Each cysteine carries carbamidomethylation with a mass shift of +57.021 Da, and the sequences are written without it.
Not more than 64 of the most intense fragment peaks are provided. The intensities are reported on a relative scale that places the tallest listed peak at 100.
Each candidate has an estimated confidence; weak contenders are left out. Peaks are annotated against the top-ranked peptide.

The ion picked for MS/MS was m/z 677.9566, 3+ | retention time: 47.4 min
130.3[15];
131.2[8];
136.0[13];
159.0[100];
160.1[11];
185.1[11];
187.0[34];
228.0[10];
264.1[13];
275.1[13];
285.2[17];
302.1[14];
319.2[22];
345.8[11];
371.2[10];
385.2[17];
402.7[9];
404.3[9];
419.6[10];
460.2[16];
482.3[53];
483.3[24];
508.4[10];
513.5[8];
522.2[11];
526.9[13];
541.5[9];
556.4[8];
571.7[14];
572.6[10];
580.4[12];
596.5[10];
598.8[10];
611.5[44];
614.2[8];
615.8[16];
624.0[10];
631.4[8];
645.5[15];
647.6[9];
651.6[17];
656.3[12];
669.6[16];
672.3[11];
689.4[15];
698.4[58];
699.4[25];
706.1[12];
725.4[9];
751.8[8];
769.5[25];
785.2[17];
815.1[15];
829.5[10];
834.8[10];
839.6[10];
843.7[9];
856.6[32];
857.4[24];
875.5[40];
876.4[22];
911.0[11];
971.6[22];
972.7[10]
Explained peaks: 319.2: y3 +GSR; 482.3: y4 +Y; 611.5: y5 +E; 698.4: y6 +S; 769.5: y7 +A; 856.6: y8 +S; 971.6: y9 +D; 187.0: b2 +DA; 689.4: b7; 875.5: b9 +DA; 385.2: b4-18 or y7^2; 483.3: y4 M+1; 699.4: y6 M+1; 876.4: b9 M+1; 972.7: y9 M+1
Sequences that fit:
- DATDKASDAWDSASEYGSR (99%)
Monoisotopic mass: 2030.8454 Da
Mass error: +1.3 ppm
Intensity explained: 40%
Cleavages seen: 10 of 18
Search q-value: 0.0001
Order not fixed by the main ion series: D1-A2, T3-S7, D8-A9, G17-R19

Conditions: Taxon: Methylorubrum extorquens PA1. Recorded for this sample: strain: PA1; material: bacterial cells. Digestion enzyme: trypsin. These are HCD spectra acquired on Orbitrap Fusion. Low-resolution MS/MS; allow 0.5 m/z on fragment masses.